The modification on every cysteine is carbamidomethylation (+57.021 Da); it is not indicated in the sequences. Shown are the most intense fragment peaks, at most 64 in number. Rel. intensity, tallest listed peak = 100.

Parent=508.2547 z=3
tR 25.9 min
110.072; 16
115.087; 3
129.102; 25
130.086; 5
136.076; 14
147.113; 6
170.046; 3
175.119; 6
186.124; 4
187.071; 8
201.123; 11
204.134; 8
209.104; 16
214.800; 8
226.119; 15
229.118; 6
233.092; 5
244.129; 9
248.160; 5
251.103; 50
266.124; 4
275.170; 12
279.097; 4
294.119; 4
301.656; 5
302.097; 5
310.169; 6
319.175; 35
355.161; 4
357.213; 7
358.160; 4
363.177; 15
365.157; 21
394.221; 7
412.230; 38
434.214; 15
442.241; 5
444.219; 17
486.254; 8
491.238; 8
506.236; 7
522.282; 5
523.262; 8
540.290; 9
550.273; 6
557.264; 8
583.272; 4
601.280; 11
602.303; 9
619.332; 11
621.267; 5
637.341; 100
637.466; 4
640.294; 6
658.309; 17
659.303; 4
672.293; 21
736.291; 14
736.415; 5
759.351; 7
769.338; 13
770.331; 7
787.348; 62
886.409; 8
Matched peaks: y1 = 147.113 | y2 = 204.134 | y3 = 275.170 | y4 = 412.230 | y5 = 540.290 | y6 = 637.341 | y6^2 = 319.175 | y7 = 736.415 | b2 = 244.129 | b3 = 357.213 | b4 = 486.254 | b5 = 601.280 | b6 = 658.309 | b7 = 787.348 | b8 = 886.409 | y1-H2O = 129.102 | y1-NH3 = 130.086 | y2-H2O = 186.124 | y4-H2O = 394.221 | y5-NH3 = 523.262 | b2-H2O = 226.119 | b5-H2O = 583.272 | b6-H2O = 640.294 | b7-H2O = 769.338 | a7 = 759.351 | int(GE) = 187.071 | int(DL-CO) = 201.123 | int(HA) = 209.104 | int(DL) = 229.118 | int(QH) = 266.124 | int(EDG) = 302.097 | int(DLE) = 358.160 | int(PQH) = 363.177 | int(PQHA) = 434.214 | int(PQHAG) = 491.238 | H immonium = 110.072
Interpretation: KDLEDGEVPQHAGK - 0.99
Elemental formula: C64H103N19O24
Monoisotopic mass: 1521.7423 Da
Precursor mass error: -0.0 ppm
Bonds covered: 12 of 13
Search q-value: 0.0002
Observed mass: 1521.742 Da

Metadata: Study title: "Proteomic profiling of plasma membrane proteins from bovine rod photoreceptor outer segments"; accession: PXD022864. Organisms in this study: Bos taurus and Mus musculus. Experimental condition: material: retina serial section; section number: 5. The proteins were cleaved with trypsin. The measurements used Q Exactive HF as the mass spectrometer and HCD for fragmentation.